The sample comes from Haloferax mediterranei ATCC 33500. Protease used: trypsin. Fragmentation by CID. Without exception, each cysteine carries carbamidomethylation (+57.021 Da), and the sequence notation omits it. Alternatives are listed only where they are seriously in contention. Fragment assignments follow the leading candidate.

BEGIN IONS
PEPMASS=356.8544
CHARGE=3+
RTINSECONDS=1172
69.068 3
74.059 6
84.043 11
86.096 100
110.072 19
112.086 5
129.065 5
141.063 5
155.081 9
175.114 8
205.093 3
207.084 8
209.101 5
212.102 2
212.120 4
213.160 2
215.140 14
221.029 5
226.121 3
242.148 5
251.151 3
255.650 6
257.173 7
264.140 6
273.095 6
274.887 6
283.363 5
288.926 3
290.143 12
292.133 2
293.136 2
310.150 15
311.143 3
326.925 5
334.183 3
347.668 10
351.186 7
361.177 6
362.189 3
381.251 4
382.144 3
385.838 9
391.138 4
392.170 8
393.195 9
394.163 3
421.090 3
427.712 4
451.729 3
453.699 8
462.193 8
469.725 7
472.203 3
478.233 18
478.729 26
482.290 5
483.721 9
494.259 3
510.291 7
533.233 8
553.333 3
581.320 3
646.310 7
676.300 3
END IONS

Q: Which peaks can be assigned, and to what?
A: y2 (290.143), y4 (462.193), y5 (533.233), y6 (646.310), y8 2+ (427.712), y9 2+ (478.233), b2 (215.140), b4 2+ (212.120), y9-NH3 2+ (469.725), internal-AG (129.065), internal-IAG (242.148), internal-HI (251.151), internal-TAH (310.150), immonium T (74.059), immonium L/I (86.096), immonium H (110.072), immonium R-NH3 (112.086)

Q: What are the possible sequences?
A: ITAHIAGDDR, confident, 98%

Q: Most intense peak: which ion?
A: The ion at m/z 86.096 is immonium L/I, corresponding to the immonium ion of leucine or isoleucine.

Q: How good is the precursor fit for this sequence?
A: +5.0 ppm, based on a calculated m/z of 356.8526.

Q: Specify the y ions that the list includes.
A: y2, y4, y5, y6, y8 and y9.